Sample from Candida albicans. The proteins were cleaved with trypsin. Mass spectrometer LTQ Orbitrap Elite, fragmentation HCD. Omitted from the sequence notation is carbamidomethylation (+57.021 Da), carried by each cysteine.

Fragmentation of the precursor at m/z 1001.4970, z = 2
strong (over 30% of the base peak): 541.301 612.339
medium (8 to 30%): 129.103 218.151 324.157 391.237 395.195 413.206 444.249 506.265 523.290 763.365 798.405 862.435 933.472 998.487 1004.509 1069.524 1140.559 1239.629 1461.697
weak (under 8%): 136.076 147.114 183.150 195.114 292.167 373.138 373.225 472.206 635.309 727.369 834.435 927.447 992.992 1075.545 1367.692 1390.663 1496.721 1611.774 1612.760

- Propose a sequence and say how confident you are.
  KYVDEQVAAAEADAPPEAK
ID confidence: 0.99

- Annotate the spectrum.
  129.103 -> y1-H2O+ | 136.076 -> imm(Y) | 147.114 -> y1+ | 195.114 -> internal PP | 218.151 -> y2+ | 292.167 -> b2+ | 324.157 -> internal PPE | 373.138 -> internal DEQ | 373.225 -> b3-H2O+ | 391.237 -> b3+ | 395.195 -> internal APPE | 444.249 -> y4+ | 472.206 -> internal VDEQ | 506.265 -> b4+ | 523.290 -> y5-H2O+ | 541.301 -> y5+ | 612.339 -> y6+ | 635.309 -> b5+ | 727.369 -> y7+ | 763.365 -> b6+ | 798.405 -> y8+ | 834.435 -> a7+ | 862.435 -> b7+ | 927.447 -> y9+ | 933.472 -> b8+ | 992.992 -> prec-NH3++ | 998.487 -> y10+ | 1004.509 -> b9+ | 1069.524 -> y11+ | 1075.545 -> b10+ | 1140.559 -> y12+ | 1239.629 -> y13+ | 1367.692 -> y14+ | 1390.663 -> b13+ | 1461.697 -> b14+ | 1496.721 -> y15+ | 1611.774 -> y16+